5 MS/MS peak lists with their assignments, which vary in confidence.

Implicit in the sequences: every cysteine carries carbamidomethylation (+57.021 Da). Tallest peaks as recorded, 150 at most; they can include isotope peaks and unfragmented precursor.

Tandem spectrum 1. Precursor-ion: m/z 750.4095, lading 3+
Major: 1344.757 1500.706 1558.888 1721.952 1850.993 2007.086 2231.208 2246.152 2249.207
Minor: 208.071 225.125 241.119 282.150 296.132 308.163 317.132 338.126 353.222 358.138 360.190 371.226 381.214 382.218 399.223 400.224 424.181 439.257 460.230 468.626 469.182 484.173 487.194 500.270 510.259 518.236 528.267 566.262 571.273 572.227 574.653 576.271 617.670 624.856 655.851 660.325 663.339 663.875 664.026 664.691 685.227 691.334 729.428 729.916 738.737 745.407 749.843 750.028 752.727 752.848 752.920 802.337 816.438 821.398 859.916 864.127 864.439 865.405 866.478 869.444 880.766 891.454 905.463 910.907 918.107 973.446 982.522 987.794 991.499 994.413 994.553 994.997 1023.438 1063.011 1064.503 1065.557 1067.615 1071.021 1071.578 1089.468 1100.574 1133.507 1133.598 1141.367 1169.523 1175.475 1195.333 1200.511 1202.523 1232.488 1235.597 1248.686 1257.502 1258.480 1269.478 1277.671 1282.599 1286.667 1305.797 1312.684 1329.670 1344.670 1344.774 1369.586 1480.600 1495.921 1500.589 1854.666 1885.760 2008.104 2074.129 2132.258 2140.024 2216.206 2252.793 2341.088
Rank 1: no confident match

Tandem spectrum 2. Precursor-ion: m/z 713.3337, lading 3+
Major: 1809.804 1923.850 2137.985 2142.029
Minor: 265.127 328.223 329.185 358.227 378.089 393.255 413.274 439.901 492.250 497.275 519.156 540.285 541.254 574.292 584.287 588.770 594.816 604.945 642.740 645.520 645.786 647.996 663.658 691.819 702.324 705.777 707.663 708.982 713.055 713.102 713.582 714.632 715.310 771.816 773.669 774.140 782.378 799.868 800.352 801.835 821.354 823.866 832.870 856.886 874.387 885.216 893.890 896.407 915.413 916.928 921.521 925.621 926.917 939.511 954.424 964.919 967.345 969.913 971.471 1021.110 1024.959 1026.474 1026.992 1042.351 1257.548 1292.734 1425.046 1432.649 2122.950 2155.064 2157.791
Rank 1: TINPAVDHCCK(hib)TDFAFR (weak)
Identified fragments: y4 (540.285) | y9(2+) (645.786) | y11(2+) (771.816) | y12(2+) (821.354) | y13(2+) (856.886) | y14 (1809.804) | y15 (1923.850) | b3 (329.185) | b5 (497.275) | b11(2+) (691.819) | b13(2+) (799.868) | y14-H2O(2+) (896.407) | p-NH3(3+) (707.663) | p (2137.985)

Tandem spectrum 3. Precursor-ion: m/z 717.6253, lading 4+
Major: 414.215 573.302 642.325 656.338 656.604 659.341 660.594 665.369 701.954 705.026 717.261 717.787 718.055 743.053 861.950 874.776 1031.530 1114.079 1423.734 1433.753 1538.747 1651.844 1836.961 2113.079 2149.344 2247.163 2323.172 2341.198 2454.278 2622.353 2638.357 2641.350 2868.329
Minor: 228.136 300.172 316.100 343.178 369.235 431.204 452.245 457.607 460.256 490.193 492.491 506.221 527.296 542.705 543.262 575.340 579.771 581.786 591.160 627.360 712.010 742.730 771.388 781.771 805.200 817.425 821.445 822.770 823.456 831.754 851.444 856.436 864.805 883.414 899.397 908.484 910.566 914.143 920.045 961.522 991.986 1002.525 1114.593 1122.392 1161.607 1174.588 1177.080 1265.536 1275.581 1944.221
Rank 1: GAVWLN(deam)INYLALGALHHYGHVEGPHK (weak); or GAVWLNIN(deam)YLALGALHHYGHVEGPHK (very weak)
Identified fragments under the best match: y14 (1538.747) | y15 (1651.844) | y16(2+) (861.950) | y19 (2113.079) | y19(3+) (705.026) | y20(3+) (742.730) | y21 (2341.198) | y22 (2454.278) | b3 (228.136) | b4 (414.215) | b5 (527.296) | b6 (642.325) | y15-H2O(2+) (817.425) | y21-H2O (2323.172) | y23-H2O (2622.353) | b8-H2O (851.444)

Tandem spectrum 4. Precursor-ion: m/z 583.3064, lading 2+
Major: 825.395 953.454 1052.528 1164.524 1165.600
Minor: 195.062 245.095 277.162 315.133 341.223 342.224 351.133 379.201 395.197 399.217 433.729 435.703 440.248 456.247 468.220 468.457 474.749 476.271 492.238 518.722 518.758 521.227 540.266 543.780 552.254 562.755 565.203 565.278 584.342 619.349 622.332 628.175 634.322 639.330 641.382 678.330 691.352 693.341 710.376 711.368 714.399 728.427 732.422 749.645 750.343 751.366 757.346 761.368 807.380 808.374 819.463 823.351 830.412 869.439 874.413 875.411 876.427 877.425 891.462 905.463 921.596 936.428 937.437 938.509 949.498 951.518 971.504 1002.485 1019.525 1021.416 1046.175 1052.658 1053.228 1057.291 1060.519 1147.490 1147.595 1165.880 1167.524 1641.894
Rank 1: IVQDAYK(lac)EK (weak); or IVQDAYKEK(lac) (very weak)
Identified fragments under the best match: y3 (476.271) | y4 (639.330) | y5 (710.376) | y6 (825.395) | y7 (953.454) | y8 (1052.528) | b3 (341.223) | b4 (456.247) | y5-NH3 (693.341) | y6-H2O (807.380) | y6-NH3 (808.374) | y7-NH3 (936.428) | y7-H2O(2+) (468.220) | b8-NH3 (1002.485) | p (1165.600) | y7-NH3+i (937.437)

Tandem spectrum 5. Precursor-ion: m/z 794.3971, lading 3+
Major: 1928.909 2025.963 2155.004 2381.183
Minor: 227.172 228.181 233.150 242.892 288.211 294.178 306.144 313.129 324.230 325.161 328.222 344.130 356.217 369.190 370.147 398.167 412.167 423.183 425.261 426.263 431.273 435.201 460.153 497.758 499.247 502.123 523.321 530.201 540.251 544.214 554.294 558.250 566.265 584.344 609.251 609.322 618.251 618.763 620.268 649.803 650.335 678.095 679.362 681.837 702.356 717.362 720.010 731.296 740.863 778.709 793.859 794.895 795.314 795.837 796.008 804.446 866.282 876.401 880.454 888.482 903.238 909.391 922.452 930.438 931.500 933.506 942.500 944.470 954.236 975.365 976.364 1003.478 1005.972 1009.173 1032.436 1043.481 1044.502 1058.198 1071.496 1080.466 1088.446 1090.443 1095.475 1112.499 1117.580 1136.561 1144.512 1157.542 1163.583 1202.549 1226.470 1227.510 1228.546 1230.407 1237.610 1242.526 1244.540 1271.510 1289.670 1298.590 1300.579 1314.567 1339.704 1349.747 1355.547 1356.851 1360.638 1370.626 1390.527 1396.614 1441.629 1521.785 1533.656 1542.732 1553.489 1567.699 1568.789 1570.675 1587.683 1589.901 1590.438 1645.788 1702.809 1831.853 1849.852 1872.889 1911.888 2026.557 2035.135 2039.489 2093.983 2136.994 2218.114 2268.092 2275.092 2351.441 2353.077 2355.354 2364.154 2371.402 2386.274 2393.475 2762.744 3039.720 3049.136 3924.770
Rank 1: ILEPPEGQDEGVWK(hib)YEHLR (weak)
Identified fragments: y3 (425.261) | y5 (717.362) | y6 (931.500) | y7 (1117.580) | y12 (1645.788) | y13 (1702.809) | y14 (1831.853) | y15 (1928.909) | y16 (2025.963) | y17 (2155.004) | y18 (2268.092) | b2 (227.172) | b3 (356.217) | b6 (679.362) | b17 (2093.983) | y15-NH3 (1911.888) | y17-H2O (2136.994) | a3 (328.222) | p (2381.183)

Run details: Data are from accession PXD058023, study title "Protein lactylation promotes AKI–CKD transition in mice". Organism(s): Mus musculus. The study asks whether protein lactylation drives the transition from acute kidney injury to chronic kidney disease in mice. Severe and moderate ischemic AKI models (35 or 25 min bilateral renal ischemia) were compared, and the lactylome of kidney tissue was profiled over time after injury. Digestion enzyme: trypsin. Mass spectrometer: timsTOF Pro. These are deconvoluted peaks, so an ion of higher charge, the precursor included, can appear at its 1+ m/z.